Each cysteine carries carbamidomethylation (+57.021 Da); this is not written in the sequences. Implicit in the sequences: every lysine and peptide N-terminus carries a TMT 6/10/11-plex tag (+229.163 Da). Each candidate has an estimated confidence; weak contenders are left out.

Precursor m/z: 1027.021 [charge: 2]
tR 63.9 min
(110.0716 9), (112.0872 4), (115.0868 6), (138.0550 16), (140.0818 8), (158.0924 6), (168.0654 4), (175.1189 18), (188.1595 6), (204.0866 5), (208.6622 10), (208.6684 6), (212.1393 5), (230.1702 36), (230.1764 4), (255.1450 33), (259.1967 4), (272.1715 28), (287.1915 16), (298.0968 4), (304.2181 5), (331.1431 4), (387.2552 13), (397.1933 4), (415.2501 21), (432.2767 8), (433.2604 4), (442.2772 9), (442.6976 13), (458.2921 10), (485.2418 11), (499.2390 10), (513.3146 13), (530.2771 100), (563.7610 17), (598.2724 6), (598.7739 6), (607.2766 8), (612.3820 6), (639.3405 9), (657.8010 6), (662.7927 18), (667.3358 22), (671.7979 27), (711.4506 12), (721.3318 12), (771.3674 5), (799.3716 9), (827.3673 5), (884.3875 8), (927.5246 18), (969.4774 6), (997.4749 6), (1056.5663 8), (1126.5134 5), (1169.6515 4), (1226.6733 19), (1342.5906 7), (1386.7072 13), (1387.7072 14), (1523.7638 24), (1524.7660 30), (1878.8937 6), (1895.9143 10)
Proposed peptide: GQDHCGIESEVVAGIPR, 0.99
PTMs: only the fixed ones; Explained intensity: 80%; Cleavages seen: 15 of 16; Source protein: Cathepsin B (CTSB, P07858); Position in protein: 315-331; Taxon: Homo sapiens; Precursor neutral mass: 2052.027 Da; Residues the ladder does not order: G14-I15
Marked peaks: y1 (175.1189), y2 (272.1715), y4 (442.2772), y5 (513.3146), y6 (612.3820), y7 (711.4506), y9 (927.5246), y10 (1056.5663), y11 (1169.6515), y12 (1226.6733), y13 (1386.7072), y14 (1523.7638), b1 (287.1915), b2 (415.2501), b3 (530.2771), b4 (667.3358), b5 (827.3673), b6 (884.3875), b7 (997.4749), b8 (1126.5134), b8++ (563.7610), b9++ (607.2766), b10 (1342.5906), b10++ (671.7979), b11++ (721.3318), y1-NH3 (158.0924), y2-NH3 (255.1450), b9-H2O++ (598.2724), b10-H2O++ (662.7927), a1 (259.1967), a2 (387.2552), a4 (639.3405), a5 (799.3716), a7 (969.4774), internal HC (298.0968), internal CGI (331.1431), Imm-H (110.0716), Imm-R-NH3 (112.0872), tag ion (230.1702), b9-H2O++ 13C (598.7739), y13 13C (1387.7072), y14 13C (1524.7660)

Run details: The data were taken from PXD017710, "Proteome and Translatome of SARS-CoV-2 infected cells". Species of origin: Homo sapiens. Experimental condition: run type: fraction series; material: cells; fraction: 2. Digestion enzyme: trypsin. Tandem mass spectra were obtained on Q Exactive HF by means of HCD fragmentation.